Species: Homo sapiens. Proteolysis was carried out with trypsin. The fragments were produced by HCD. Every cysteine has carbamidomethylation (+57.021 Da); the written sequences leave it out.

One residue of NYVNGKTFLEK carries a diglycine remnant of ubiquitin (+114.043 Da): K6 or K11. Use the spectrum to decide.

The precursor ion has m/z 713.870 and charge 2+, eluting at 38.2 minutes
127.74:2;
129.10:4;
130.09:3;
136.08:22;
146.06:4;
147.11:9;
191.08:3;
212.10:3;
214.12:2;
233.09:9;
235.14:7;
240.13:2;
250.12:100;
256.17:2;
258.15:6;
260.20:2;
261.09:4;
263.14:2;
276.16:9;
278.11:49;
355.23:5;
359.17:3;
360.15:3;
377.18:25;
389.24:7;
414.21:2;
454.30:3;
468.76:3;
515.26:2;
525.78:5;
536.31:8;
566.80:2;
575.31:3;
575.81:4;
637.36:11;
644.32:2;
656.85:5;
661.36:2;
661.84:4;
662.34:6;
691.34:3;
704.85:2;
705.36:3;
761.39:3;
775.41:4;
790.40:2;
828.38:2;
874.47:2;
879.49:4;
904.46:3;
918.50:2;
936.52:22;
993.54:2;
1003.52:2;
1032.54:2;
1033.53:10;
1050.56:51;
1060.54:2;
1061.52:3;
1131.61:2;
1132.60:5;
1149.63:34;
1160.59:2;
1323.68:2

NYVNGK[GG]TFLEK, with K6 as the site. The ion evidence from y1 at 147.11, y2 at 276.16 and y5 at 637.36 matches a modified K6 and not a modification on K11.

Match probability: 0.99
Interpreted peaks:
  250.12 a2
  1050.56 y8
  278.11 b2
  1149.63 y9
  377.18 b3
  136.08 imm. Y
  936.52 y7
  637.36 y5
  1033.53 y8-NH3
  147.11 y1
  276.16 y2
  536.31 y4
  389.24 y3
  235.14 YV-CO internal
  258.15 y2-H2O
  656.85 y10++
  1132.60 y9-NH3
  525.78 y8++
  879.49 y6
  261.09 b2-NH3
  129.10 y1-H2O
  575.81 y9++ M+1
  575.31 y9++
  705.36 prec-NH3++
  359.17 b3-H2O
  130.09 y1-NH3
  360.15 b3-NH3
  468.76 y7++
  414.21 NGK[GG] internal
  566.80 y9-NH3++
  1032.54 y8-H2O
  1131.61 y9-H2O
  263.14 YV internal
  515.26 NGK[GG]T internal
  214.12 VN internal
  918.50 y7-H2O